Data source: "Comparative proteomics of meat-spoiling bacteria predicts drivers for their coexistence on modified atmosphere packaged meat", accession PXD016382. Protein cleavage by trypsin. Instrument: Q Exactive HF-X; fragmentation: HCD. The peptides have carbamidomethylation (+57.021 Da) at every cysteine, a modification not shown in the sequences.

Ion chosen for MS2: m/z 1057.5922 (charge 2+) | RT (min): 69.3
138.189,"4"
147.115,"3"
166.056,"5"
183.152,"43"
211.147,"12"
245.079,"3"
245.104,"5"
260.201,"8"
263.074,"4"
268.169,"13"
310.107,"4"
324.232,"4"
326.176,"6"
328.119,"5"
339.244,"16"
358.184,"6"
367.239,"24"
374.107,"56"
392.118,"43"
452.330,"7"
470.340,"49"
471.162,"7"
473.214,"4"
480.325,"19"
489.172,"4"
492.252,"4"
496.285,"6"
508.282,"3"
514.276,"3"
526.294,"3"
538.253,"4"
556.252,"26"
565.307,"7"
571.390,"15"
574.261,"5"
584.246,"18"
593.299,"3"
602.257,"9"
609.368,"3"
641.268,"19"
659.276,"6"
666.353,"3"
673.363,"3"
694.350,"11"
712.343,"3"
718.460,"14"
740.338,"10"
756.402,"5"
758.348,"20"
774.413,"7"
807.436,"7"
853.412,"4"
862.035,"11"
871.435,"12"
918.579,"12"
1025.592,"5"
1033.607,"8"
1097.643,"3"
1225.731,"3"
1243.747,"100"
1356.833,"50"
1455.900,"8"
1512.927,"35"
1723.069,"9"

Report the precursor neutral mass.
By the relation M = (m/z − 1.00728) × 2, M is 2113.170 Da.

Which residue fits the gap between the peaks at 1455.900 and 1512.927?
Here the gap is 57.027, a match for glycine (G) with its residue mass of 57.021.

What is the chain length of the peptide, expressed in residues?
19 amino acid residues.

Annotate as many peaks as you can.
y1 = 147.115, int PI-CO = 183.152, int PI = 211.147, b2 = 245.079, y2 = 260.201, int DM[+15.9949] = 263.074, int PIG = 268.169, int LPI = 324.232, int PID = 326.176, b3-CH4SO = 328.119, int M[+15.9949]PI = 358.184, int PIGV = 367.239, b3-H2O = 374.107, b3 = 392.118, y4-H2O = 452.330, y4 = 470.340, b4-H2O = 471.162, int DM[+15.9949]PI = 473.214, int PIGVL = 480.325, b4 = 489.172, int PIDSI = 526.294, y5 = 571.390, a5 = 574.261, b5-H2O = 584.246, b5 = 602.257, b6-H2O = 641.268, b6 = 659.276, int PIDSIF = 673.363, b7-CH4SO = 694.350, y6 = 718.460, b7-H2O = 740.338, b7 = 758.348, b8-CH4SO = 807.436, y16++ = 862.035, b8 = 871.435, y8 = 918.579, precursor-CH4SO++ = 1025.592, y9 = 1033.607, y11-H2O = 1225.731, y11 = 1243.747, y12 = 1356.833, y13 = 1455.900, y14 = 1512.927, y16 = 1723.069

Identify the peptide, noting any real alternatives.
EDM[+15.9949]PIGVLPIDSIFTPILK
Chance of being right: 99%
Other contenders: none

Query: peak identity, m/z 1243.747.
m/z 1243.747 is identified as y11, representing the last 11 residues (PIDSIFTPILK), charge 1+.